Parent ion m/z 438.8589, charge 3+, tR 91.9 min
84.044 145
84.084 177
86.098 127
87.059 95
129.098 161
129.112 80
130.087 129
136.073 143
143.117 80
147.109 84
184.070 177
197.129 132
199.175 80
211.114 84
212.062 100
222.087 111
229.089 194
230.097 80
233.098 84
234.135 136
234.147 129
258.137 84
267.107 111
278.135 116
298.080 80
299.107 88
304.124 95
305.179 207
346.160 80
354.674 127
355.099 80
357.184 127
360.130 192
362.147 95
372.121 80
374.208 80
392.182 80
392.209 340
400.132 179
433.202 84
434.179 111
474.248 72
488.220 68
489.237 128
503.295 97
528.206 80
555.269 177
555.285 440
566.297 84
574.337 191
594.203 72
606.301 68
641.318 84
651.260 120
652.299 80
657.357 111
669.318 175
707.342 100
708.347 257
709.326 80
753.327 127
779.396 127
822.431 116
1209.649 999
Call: [Carbamidomethyl]-GNMGQTNYSASK, probability 70%
Measured neutral mass: 1313.555 Da
Identified fragments: 555.29 is y5, 392.21 is y4, 305.18 is y3, 229.09 is b2, 360.13 is b3, 400.13 is b4-NH3, 669.32 is y6, 84.04 is immonium Q-NH3, 136.07 is immonium Y, 130.09 is y1-NH3, 234.15 is y2, 753.33 is y7-NH3, 278.14 is y5²⁺, 212.06 is b2-NH3, 147.11 is y1, 374.21 is y4-H2O, 652.30 is y6-NH3

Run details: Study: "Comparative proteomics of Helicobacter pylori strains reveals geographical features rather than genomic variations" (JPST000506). The sample: organism: Helicobacter pylori. Enzyme: trypsin.